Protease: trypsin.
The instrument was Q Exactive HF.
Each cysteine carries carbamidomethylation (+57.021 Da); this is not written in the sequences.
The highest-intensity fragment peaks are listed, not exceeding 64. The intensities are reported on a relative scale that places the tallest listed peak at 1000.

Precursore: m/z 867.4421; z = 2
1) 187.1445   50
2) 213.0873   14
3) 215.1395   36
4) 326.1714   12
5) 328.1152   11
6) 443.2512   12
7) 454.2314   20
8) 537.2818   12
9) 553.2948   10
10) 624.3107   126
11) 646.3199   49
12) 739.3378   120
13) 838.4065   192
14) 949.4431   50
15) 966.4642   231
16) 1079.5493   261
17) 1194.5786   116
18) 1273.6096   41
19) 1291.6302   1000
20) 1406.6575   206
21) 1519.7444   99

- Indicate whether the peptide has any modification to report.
  Negative.

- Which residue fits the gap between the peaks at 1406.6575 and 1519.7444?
  Here the gap is 113.0869, a match for leucine or isoleucine (L/I) with its residue mass of 113.0841.

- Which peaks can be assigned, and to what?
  {"y5": 537.28, "y6 +S": 624.31, "y7 +D": 739.34, "y8 +V": 838.41, "y9 +Q": 966.46, "y10 +L": 1079.55, "y11 +D": 1194.58, "y12 +P": 1291.63, "y12^2": 646.32, "y13 +D": 1406.66, "y14 +L": 1519.74, "b2 +TL": 215.14, "b4 +LD": 443.25, "y9-17": 949.44, "y12-18": 1273.61, "a2": 187.14, "int. DP": 213.09, "int. LDP": 326.17, "int. DPD": 328.12, "int. PDLQ": 454.23}

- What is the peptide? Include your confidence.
  * TLLDPDLQVDSFAGSR (confident, 99%)